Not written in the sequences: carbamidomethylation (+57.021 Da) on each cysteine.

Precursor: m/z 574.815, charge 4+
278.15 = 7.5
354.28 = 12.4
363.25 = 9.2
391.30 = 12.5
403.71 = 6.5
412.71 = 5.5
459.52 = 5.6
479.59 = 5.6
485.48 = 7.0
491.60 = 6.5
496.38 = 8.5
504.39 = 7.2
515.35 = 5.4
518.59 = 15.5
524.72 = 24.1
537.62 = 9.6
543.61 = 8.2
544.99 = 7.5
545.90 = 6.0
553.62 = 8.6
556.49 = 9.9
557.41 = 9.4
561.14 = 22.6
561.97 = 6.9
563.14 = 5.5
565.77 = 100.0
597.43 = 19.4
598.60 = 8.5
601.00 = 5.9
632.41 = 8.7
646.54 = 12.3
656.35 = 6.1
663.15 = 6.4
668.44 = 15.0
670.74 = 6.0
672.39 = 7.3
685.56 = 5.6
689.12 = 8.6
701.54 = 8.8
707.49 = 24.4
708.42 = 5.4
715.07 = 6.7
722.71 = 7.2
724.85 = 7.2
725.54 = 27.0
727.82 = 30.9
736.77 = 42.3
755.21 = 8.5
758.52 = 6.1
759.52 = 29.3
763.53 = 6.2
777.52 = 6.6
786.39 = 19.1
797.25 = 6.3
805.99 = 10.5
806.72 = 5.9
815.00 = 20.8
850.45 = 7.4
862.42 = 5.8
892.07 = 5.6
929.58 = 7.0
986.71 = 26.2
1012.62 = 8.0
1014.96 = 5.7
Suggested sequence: EEAEK[Label:13C(6)15N(2)]LK[Label:13C(6)15N(2)]EQLEEVGATVEIK[Label:13C(6)15N(2)]
Confidence in the match: 50%
Also possible: EEAEK[Label:13C(6)15N(2)]LK[Label:13C(6)15N(2)]EQLEEVGATVELK[Label:13C(6)15N(2)] [50%]
Mass alone cannot separate the I and L versions.
Measured neutral mass: 2295.231 Da
Annotated peaks (top candidate): 363.25: y7++, 496.38: y4+, 597.43: y5+, 668.44: y6+, 672.39: b11++, 707.49: y7-H2O+, 725.54: y7+, 727.82: b12-H2O++, 736.77: b12++, 805.99: b14-H2O++, 815.00: b14++, 850.45: b15++

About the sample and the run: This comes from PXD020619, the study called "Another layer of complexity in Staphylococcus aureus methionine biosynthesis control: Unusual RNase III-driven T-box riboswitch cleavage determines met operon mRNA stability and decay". Organism of origin: Staphylococcus aureus subsp. aureus str. Newman. Digestion: trypsin. Frag. method: CID. Fragment m/z values are accurate only to about 0.5.